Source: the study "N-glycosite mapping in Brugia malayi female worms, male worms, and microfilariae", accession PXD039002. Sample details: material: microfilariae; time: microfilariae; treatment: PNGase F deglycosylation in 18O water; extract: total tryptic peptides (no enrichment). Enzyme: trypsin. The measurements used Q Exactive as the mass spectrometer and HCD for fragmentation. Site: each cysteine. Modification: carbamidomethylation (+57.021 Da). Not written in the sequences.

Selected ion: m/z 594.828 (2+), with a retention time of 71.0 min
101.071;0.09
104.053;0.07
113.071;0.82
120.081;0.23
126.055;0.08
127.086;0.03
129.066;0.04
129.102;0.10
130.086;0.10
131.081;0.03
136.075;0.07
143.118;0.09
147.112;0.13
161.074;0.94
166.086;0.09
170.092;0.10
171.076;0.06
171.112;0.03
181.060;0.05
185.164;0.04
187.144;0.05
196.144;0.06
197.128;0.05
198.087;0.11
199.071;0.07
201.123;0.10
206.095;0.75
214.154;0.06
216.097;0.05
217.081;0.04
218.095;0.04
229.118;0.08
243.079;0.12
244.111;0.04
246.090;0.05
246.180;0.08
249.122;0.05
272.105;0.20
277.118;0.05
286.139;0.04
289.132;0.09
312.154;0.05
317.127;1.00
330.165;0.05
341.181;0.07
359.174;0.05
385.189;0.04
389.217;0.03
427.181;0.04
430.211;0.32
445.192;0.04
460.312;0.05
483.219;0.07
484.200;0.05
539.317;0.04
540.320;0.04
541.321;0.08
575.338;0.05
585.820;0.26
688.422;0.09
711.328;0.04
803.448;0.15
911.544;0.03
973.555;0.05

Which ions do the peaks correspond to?
147.112 (y1 +K), 246.180 (y2 +V), 460.312 (y4 +TI), 575.338 (y5 +D), 688.422 (y6 +L), 803.448 (y7 +D), 973.555 (y9 +GL), 216.097 (b2 +QS), 129.102 (y1-H2O), 130.086 (y1-NH3), 198.087 (b2-H2O), 199.071 (b2-NH3), 483.219 (b5-H2O), 484.200 (b5-NH3), 711.328 (b7-H2O), 101.071 (a1), 585.820 (precursor-H2O++)

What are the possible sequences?
QSGLDLDTIVK
Confidence: secure

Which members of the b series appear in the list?
b2.